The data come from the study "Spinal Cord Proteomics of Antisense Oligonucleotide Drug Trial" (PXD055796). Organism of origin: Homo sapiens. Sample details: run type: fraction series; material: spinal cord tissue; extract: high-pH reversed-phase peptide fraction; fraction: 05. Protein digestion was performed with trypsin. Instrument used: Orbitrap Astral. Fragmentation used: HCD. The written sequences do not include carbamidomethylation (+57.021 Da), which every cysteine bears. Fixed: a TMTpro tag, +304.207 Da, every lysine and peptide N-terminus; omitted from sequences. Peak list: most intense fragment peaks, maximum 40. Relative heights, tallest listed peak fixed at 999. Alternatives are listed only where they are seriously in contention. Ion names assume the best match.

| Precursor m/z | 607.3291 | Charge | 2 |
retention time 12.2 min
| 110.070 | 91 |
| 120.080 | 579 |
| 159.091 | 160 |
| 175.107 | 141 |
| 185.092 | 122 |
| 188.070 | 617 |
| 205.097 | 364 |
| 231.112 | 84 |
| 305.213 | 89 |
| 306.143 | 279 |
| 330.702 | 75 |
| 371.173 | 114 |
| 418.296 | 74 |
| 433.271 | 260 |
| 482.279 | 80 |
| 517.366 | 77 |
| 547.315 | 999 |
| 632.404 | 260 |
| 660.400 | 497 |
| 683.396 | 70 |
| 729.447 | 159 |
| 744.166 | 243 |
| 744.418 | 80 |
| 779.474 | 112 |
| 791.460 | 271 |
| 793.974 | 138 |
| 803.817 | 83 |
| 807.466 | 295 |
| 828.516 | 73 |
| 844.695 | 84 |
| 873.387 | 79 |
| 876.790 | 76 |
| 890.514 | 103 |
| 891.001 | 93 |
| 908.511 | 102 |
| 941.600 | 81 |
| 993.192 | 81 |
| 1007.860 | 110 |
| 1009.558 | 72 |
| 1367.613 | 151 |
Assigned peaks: {"imm(F)": 120.080, "imm(W)": 159.091, "y(1)": 205.097, "tag ion": 305.213, "y(2)": 306.143, "b(1)": 433.271, "b(2)": 547.315, "a(3)": 632.404, "b(3)": 660.400, "a(4)": 779.474, "b(4)": 807.466, "b(5)-H2O": 890.514, "b(5)": 908.511, "b(6)": 1009.558}
Interpretation: QNLFTTW 0.99
Modified residues: only the fixed ones; Share of listed intensity explained: 55%; Protein match: Cytoplasmic dynein 1 heavy chain 1 (DYNC1H1, Q14204); Position in protein: 3526-3532; Precursor neutral mass: 1212.644 Da; Specificity: one end was not made by the enzyme; Residues whose order the peaks leave open: none